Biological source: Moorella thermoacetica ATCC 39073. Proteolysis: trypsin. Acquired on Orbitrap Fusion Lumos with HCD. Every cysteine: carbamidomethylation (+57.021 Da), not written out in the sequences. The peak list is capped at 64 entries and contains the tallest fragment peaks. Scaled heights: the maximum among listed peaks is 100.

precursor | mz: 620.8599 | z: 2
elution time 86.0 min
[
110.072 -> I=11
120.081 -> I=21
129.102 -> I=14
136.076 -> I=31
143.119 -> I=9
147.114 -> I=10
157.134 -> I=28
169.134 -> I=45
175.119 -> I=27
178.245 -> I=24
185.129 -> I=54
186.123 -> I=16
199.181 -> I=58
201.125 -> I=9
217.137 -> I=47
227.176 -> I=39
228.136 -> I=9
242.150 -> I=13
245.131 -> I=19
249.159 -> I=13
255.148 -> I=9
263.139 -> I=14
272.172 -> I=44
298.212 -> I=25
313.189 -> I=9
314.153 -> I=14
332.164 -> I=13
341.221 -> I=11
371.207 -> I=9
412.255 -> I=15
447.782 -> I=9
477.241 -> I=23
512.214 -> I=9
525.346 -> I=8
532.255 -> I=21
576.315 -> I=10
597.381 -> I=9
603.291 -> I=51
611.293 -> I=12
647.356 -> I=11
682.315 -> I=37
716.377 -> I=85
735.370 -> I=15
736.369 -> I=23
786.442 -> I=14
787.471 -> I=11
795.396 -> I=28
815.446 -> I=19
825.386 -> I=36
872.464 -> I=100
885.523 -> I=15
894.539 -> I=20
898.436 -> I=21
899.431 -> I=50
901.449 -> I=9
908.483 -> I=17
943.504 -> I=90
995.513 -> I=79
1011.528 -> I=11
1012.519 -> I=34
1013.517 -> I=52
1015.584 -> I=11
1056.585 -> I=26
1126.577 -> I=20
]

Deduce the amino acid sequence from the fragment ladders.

The neutral mass calculated from the precursor m/z 620.8599 and charge 2+ is 1239.705 Da.

y series, read from the C-terminus, starting from water plus a proton (19.018):
y1 175.119: +156.101 = R
y2 272.172: +97.053 = P
y4 532.255: +260.083 = a gap that fits E + M (order open)
y5 603.291: +71.036 = A
y6 716.377: +113.086 = L/I
y7 815.446: +99.069 = V
y8 872.464: +57.018 = G
y9 943.504: +71.040 = A
y10 1056.585: +113.081 = L/I
What is left from the last y ion to MH+: 184.13 = a gap that fits A + L/I (order open)

b fragments, read from the N-terminus, starting with one proton (1.007):
b2 185.129: +184.122 = a gap that fits A + L/I (order open)
b3 298.212: +113.083 = L/I

Putting the steps together: [184.122]LAGVLA[260.083]PR. This is not a full sequence. Mass does not tell L from I, so L stands for either.

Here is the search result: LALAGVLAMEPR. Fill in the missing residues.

184.122: LA, 184.121 by calculation
260.083: ME, 260.083 by calculation
Peptide mass: 1239.701 Da (calculated).

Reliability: almost certain
Marked peaks: 175.119 [y1], 272.172 [y2], 532.255 [y4], 603.291 [y5], 716.377 [y6], 815.446 [y7], 872.464 [y8], 943.504 [y9], 1056.585 [y10], 185.129 [b2], 298.212 [b3], 255.148 [y2-NH3], 157.134 [a2], 228.136 [int AGV], 242.150 [int LAG], 313.189 [int ALAG], 341.221 [int LAGV]